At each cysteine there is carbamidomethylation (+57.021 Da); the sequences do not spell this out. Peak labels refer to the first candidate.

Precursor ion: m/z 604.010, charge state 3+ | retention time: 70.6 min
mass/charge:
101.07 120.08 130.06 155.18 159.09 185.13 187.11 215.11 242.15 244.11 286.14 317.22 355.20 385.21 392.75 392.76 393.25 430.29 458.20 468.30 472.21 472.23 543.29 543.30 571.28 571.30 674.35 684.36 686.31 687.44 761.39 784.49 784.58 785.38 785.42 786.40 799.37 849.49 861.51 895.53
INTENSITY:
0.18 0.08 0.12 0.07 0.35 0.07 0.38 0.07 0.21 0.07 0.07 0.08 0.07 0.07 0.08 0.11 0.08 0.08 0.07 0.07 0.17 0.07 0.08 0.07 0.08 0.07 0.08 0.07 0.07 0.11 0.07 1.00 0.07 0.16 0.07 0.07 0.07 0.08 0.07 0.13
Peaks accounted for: imm Q (101.07), imm W (159.09), a2+ (187.11), b2+ (215.11), internal-LQ (242.15), internal-WG (244.11), internal-GLD (286.14), y3+ (317.22), internal-GLDV (385.21), y8++ (392.75), y8++ isotope (393.25), y4+ (430.29), b4+ (458.20), internal-WGLD (472.21), a5+ (543.29), b5+ (571.30), b6+ (686.31), y7+ (687.44), y8+ (784.49), b7+ (785.38), y9-NH3+ (895.53)
Peptide call: DVWGLDVLQPGSIIGLK
Chance of being right: 99%
Elemental formula: C84H136N20O24
Monoisotopic mass: 1809.0036 Da
Explained intensity: 71%
Backbone bonds with an ion: 9 of 16
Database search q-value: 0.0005
Order not fixed by the main ion series: D1-V2, W3-G4, L8-Q9, G11-I13, G15-K17

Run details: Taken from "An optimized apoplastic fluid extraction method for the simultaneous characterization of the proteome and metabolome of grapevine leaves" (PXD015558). The origin of the sample is Vitis vinifera. The sample: material: leaf apoplastic fluid; extract: apoplastic proteins, methanol/ammonium acetate precipitated, in-gel trypsin digest. Digested with trypsin. Source instrument: TripleTOF 6600.